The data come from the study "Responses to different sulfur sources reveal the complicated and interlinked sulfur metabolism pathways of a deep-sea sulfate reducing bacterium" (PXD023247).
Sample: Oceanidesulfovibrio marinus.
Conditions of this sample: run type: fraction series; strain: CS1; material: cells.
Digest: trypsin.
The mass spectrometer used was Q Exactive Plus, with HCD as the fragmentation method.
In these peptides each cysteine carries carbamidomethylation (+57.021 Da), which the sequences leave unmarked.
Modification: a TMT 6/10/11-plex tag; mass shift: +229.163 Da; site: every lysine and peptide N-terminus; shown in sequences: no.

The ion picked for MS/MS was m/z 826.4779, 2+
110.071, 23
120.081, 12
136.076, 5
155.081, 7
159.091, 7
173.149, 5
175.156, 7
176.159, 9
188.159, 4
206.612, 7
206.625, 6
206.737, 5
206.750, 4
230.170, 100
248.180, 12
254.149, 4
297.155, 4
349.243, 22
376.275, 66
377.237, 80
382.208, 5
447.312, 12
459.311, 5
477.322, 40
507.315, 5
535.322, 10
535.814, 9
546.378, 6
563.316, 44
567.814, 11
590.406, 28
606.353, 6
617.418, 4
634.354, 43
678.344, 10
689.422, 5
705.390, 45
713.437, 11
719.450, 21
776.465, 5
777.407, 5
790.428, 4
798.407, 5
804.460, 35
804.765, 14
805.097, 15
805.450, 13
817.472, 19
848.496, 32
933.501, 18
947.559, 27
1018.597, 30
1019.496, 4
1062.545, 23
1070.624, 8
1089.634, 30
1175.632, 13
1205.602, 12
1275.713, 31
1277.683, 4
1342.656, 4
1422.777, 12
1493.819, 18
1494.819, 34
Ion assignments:
120.081 → Imm-F
159.091 → Imm-W
230.170 → tag ion
349.243 → a1
376.275 → y1
377.237 → b1
459.311 → y2-H2O
477.322 → y2
535.322 → a2
563.316 → b2
590.406 → y3
634.354 → b3
705.390 → b4
719.450 → y4
776.465 → a5
804.460 → b5
817.472 → parent-H2O^2
848.496 → y5
933.501 → b6
947.559 → y6
1018.597 → y7
1062.545 → b7
1089.634 → y8
1175.632 → b8
1275.713 → y9
Ranking:
* FWAAVEEITK, probability 0.99
Modified residues: only the fixed ones
Precursor mass error: +1.5 ppm
Share of listed intensity explained: 70%
Protein's organism: Oceanidesulfovibrio marinus
Precursor neutral mass: 1650.941 Da
Stretches of unproven order: none
Probable co-eluting peptide: FWDVALEDHPGVQMVM(+15.99)K (3+), giving b3 678.344, b4 777.407, b8 1205.602, b9 1342.656